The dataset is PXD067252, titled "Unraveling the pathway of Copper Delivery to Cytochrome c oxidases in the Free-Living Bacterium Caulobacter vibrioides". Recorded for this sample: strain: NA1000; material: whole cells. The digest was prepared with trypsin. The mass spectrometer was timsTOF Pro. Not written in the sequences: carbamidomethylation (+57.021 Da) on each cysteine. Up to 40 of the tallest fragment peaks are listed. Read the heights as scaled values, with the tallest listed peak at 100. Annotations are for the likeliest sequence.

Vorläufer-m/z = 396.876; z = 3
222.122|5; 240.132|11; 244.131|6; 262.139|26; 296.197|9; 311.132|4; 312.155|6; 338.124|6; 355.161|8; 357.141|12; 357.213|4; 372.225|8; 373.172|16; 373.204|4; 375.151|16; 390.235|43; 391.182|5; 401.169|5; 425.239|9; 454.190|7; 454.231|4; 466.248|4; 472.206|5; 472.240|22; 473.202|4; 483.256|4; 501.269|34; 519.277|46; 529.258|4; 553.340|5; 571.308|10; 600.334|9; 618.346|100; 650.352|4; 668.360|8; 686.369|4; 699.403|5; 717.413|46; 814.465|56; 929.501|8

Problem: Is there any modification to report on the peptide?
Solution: No.

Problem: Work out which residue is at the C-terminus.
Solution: That is lysine (K).

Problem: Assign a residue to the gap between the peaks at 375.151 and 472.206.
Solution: The interval measures 97.055 and matches proline (P), residue mass 97.053.

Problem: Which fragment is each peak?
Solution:
mz,ion
244.131,y(2)-18
262.139,y(2)
296.197,PVV internal
312.155,DPV internal
355.161,EKD-18 internal
357.141,b(4)-18
357.213,VEK internal
372.225,y(3)-18
373.172,EKD internal
373.204,y(3)-17
375.151,b(4)
390.235,y(3)
425.239,PVVE internal
454.190,b(5)-18
472.206,b(5)
472.240,VEKD internal
501.269,y(4)-18
519.277,y(4)
600.334,y(5)-18
618.346,y(5)
668.360,PVVEKD internal
699.403,y(6)-18
717.413,y(6)
814.465,y(7)
929.501,y(8)

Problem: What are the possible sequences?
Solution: TASDPVVEKDK (99%)

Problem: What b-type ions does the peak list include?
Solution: b4 and b5.

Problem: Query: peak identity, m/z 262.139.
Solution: m/z 262.139 is due to y(2), that is, the last 2 residues (DK), charge 1+.